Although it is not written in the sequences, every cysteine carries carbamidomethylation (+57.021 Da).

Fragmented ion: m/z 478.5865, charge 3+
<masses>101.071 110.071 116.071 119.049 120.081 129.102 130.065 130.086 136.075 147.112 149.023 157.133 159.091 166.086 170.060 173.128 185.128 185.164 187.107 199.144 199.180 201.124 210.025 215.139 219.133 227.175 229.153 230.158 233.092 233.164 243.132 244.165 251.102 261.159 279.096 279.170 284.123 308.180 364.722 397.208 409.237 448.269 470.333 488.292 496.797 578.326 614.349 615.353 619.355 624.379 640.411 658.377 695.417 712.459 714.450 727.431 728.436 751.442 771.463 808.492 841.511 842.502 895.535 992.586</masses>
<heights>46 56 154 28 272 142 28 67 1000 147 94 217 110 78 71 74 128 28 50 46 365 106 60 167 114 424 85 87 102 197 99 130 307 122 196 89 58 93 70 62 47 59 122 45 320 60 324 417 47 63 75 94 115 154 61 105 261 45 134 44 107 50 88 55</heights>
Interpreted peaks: y1 = 147.112, y4^2 = 244.165, y5 = 624.379, y6 = 695.417, y7 = 808.492, y8 = 895.535, y8^2 = 448.269, y9 = 992.586, y9^2 = 496.797, y10^2 = 578.326, b2 = 279.096, y1-H2O = 129.102, y1-NH3 = 130.086, a2 = 251.102, internal PSIAHL = 619.355, immonium Q = 101.071, immonium H = 110.071, immonium Y = 136.075
Putative peptide: YDYPSIAHLVQK - 0.99
Elemental formula: C67H100N16O19
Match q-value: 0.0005
Source protein: Integrin beta-1 (ITGB1, P05556)
Protein positions: 314-325
Species: Homo sapiens
Measured neutral mass: 1432.738 Da

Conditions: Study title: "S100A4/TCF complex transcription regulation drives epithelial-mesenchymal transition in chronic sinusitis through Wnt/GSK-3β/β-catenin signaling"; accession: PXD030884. The sample was taken from Homo sapiens. Sample conditions: material: nasal mucosa tissue; clinical group: chronic rhinosinusitis. The protease here was trypsin. Spectra were acquired by HCD fragmentation; the instrument was Q Exactive HF.